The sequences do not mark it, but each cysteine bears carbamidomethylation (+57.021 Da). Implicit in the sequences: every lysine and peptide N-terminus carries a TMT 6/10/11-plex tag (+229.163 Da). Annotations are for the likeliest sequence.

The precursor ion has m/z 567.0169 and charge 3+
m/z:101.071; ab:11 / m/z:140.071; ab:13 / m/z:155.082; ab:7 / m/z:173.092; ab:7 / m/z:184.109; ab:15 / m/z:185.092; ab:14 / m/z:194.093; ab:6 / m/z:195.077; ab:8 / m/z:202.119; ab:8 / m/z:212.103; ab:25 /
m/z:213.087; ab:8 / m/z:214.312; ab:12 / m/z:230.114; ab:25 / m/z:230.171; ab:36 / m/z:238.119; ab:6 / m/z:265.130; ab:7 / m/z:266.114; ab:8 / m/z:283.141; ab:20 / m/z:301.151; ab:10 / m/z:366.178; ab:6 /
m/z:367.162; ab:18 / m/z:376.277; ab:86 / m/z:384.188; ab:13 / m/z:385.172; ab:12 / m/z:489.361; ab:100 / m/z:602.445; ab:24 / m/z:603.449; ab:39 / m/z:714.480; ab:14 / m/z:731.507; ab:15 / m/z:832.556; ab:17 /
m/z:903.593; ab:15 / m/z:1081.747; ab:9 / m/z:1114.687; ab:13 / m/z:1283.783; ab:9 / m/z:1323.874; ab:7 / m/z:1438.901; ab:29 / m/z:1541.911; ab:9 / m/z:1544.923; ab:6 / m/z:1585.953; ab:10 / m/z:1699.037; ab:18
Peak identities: [(1081.75, "b3 +KKH"), (1323.87, "b5 +LE"), (1438.90, "b6 +D"), (1699.04, "parent"), (230.17, "whole tag")]
Top candidate: KKHLEDEL (medium, 65%); or other (very low, 35%)
Neutral mass: 1698.029 Da

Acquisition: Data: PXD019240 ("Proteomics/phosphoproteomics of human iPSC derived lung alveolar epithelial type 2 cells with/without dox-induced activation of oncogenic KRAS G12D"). The sample was taken from Homo sapiens. Sample details: strain: iPSC line with NKX2-1 GFP and SFTPC tdTomato reporters; material: iPSC-derived alveolar epithelial type 2 cells; genotype: doxycycline-inducible KRAS G12D in AAVS1; extract: whole proteome; tmt mix: doxycycline vs vehicle. Digest: trypsin. Data acquired on Q Exactive HF-X. Peaks come from MaxQuant's processed lists, in which most multiply charged fragments are given as 1+.